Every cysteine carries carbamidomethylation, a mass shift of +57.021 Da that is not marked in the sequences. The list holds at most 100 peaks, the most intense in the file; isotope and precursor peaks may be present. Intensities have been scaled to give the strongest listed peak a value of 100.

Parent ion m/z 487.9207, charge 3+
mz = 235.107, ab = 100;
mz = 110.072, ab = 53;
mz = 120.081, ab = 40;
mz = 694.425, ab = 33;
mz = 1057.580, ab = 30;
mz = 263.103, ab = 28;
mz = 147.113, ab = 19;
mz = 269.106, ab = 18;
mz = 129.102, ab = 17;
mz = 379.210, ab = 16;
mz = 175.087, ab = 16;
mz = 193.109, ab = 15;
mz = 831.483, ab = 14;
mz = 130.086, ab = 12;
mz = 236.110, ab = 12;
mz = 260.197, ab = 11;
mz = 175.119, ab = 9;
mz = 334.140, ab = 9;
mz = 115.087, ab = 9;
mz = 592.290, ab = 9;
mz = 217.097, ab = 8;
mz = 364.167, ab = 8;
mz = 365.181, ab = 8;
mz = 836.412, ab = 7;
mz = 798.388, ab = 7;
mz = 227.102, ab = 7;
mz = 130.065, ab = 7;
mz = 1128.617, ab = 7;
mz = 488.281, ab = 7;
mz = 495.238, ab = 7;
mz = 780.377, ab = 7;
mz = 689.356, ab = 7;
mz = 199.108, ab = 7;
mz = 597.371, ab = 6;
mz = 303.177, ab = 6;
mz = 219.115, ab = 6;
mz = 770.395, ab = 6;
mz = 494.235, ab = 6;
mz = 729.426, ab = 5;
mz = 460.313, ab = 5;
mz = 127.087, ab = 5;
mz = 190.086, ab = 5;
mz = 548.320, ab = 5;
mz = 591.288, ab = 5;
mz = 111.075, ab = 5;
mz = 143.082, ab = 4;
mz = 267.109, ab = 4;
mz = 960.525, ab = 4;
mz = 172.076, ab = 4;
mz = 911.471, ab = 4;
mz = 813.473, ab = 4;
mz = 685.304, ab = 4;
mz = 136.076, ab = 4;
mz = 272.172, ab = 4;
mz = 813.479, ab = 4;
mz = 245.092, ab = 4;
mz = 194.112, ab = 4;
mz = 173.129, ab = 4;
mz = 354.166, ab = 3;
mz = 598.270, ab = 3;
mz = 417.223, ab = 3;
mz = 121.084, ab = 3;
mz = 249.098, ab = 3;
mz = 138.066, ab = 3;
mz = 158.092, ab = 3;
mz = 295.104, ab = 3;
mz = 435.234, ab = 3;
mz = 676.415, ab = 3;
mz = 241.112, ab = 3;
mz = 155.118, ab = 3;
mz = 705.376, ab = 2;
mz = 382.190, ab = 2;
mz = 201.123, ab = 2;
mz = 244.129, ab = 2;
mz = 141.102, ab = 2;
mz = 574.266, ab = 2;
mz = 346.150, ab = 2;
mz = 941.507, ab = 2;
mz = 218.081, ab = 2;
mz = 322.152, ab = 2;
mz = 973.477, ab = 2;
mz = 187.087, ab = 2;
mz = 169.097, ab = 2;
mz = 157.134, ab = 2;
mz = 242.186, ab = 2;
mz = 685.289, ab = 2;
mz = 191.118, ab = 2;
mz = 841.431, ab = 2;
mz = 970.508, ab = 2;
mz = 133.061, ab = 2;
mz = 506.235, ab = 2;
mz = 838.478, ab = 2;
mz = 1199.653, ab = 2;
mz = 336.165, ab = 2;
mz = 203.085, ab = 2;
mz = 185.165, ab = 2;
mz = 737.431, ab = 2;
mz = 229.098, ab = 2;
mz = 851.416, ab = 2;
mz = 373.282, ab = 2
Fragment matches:
y1 +K 147.113
y2 +L 260.197
y3 +I 373.282
y4 +S 460.313
y5 +H 597.371
y6 +P 694.425
y7 +H 831.483
y8 +E 960.525
y9 +P 1057.580
y10 +A 1128.617
y11 +A 1199.653
b2 +DF 263.103
b3 +A 334.140
y1-H2O 129.102
y1-NH3 130.086
y2-H2O 242.186
y6-H2O 676.415
y7-H2O 813.473
b2-H2O 245.092
a2 235.107
internal AA-CO 115.087
internal AP-CO 141.102
internal AA 143.082
internal AP 169.097
internal SI-CO 173.129
internal PE-CO 199.108
internal SI 201.123
internal PE 227.102
internal EH-H2O 249.098
internal EH 267.109
internal PHS 322.152
internal PHSI 435.234
internal PHSIL 548.320
internal PEHPH 598.270
internal PEHPHS 685.304
H immonium 110.072
F immonium 120.081
H immonium M+1 111.075
F immonium M+1 121.084
a2 M+1 236.110
Sequences that fit:
- DFAAPEHPHSILK [0.99]
Modified residues: none; Molecular formula: C67H100N18O19; Mass error: -0.6 ppm; Matched intensity: 63%; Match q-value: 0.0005; Residues whose order the peaks leave open: D1-F2

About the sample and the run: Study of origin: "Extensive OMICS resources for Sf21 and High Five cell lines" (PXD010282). The study covers Spodoptera frugiperda and Trichoplusia ni. Sample conditions: strain: Sf21; material: cells; extract: tryptic peptides, high pH reversed-phase prefractionated; method: MaxQuant Andromeda peak list, HCD FTMS. Protease: trypsin. Processing: isotope clusters collapsed and converted to charge 1; other peaks left as measured.